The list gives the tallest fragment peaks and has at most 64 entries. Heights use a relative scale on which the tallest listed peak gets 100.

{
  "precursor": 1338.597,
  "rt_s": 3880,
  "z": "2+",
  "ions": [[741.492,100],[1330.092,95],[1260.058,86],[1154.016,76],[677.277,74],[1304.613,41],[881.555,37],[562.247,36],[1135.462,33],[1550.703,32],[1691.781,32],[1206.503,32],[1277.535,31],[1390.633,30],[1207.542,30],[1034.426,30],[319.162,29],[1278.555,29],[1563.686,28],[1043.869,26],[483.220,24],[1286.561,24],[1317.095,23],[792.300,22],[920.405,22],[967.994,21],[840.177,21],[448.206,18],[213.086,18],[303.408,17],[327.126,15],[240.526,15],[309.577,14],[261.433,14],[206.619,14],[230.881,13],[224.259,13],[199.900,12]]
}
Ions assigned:
- 319.162: y(3) +GDK
- 448.206: y(4) +E
- 562.247: y(5) +N
- 677.277: y(6) +D
- 792.300: y(7) +D
- 1034.426: y(9) +LE
- 1135.462: y(10) +T
- 1206.503: y(11) +A
- 1277.535: y(12) +A
- 1390.633: y(13) +I
- 1286.561: b(14)
- 1330.092: precursor-NH3 2+
- 483.220: internal PDAGAA
Assignment: GTPDAGAASEEKGDIAATLEDDNEGDK (0.90)
Mods: none | Formula: C107H170N30O50 | Calculated mass: 2675.1682 Da | Matched intensity: 39% | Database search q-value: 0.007 | Stretches of unproven order: G1-D14, L19-E20, G25-K27

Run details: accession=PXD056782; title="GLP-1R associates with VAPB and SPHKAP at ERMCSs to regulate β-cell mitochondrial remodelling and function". Biological source: Rattus norvegicus. Recorded for this sample: material: beta cell line (insulinoma cells); extract: anti-FLAG co-immunoprecipitate, on-bead tryptic digest. For digestion, trypsin was used. Acquisition details: instrument Q Exactive, fragmentation HCD.